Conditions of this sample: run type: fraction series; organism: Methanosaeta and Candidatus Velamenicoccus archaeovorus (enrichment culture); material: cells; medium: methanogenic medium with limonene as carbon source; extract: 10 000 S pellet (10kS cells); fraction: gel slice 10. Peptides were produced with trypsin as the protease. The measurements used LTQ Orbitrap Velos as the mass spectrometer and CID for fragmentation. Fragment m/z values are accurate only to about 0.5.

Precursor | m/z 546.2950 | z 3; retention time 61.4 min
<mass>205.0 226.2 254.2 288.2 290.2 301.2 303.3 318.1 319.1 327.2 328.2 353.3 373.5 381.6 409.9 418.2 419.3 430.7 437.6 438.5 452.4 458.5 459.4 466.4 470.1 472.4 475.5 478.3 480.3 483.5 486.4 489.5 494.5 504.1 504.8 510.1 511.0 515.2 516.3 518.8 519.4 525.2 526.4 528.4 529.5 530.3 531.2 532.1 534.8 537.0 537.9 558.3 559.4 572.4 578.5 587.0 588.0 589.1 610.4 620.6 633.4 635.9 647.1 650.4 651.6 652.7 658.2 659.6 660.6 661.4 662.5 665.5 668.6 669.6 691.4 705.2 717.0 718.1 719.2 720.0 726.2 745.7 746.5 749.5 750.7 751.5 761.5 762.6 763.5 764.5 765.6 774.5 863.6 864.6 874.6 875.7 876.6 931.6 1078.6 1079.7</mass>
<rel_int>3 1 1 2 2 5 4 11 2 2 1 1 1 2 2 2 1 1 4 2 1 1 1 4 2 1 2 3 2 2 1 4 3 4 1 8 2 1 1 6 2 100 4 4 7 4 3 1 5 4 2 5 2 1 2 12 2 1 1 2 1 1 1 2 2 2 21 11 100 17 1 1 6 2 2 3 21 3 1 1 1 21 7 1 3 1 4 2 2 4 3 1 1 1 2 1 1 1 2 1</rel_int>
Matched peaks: 660.6 = y11^2 or y5, 745.7 = y13^2, 717.0 = y12^2, 587.0 = y10^2, 318.1 = b3, 303.3 = y2, 761.5 = y6, 489.5 = b9^2, 494.5 = y8^2, 205.0 = b2, 874.6 = y7, 762.6 = y6 iso1, 875.7 = y7 iso1
Best candidate: M(ox)GIFNAIITIEDRK (99%)
Chemical formula: C72H121N19O22S; Monoisotopic mass: 1635.8654 Da; Precursor mass error: -1.4 ppm; Matched intensity: 35%; Backbone bonds with an ion: 9 of 13; Observed mass: 1635.863 Da; Order not fixed by the main ion series: N5-A6, I10-D12, R13-K14